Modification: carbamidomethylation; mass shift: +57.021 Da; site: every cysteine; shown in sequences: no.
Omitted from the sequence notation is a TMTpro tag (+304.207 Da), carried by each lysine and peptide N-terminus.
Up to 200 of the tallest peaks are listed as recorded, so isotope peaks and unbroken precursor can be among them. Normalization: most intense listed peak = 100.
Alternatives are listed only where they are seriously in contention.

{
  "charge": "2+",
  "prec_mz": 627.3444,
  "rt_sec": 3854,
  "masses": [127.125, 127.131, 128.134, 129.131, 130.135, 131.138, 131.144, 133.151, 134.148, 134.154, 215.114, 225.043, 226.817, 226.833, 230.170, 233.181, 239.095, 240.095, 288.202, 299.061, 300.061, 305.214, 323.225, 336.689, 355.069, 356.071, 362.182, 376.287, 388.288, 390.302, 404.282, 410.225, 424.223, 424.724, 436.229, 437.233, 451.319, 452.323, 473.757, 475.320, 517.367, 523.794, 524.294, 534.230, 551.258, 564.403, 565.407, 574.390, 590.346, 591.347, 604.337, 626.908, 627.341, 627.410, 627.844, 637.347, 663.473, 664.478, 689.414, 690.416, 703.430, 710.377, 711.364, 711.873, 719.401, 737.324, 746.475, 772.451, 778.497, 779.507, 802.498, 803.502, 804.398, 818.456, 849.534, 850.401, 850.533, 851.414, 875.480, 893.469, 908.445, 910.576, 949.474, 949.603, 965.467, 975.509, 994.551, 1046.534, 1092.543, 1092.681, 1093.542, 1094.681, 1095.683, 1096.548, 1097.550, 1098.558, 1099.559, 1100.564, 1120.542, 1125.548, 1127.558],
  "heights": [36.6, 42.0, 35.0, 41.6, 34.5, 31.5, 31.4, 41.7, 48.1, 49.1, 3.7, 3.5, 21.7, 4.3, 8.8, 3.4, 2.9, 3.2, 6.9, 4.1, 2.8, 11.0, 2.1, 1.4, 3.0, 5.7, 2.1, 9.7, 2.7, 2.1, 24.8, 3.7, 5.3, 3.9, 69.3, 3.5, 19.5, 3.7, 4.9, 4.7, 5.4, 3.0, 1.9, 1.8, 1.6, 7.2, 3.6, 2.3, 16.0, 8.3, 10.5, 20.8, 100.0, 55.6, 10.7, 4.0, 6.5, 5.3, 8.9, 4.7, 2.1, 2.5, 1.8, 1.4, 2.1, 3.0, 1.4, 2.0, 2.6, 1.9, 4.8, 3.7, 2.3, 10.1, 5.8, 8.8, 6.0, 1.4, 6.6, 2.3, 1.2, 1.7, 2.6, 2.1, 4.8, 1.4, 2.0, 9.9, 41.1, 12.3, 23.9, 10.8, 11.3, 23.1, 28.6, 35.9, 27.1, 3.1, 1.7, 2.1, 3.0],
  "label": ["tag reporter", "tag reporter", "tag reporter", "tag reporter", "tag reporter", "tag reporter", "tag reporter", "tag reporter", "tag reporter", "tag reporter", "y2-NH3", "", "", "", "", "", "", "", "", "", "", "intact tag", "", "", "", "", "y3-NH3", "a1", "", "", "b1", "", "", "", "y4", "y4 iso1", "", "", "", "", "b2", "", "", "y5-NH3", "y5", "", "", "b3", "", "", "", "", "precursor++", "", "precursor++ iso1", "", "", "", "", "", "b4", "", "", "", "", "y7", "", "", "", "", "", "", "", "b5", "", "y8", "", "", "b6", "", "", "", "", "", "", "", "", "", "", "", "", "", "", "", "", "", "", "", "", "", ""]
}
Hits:
1) VLGT(fo)DGFGR (strong)
Molecular formula: C49[13C]7H89N13[15N]2O17; Theoretical neutral mass: 1252.6736 Da; Mass error: +0.5 ppm; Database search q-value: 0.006; Measured neutral mass: 1252.674 Da

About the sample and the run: The sample was digested using trypsin. Measured on Orbitrap Fusion Lumos.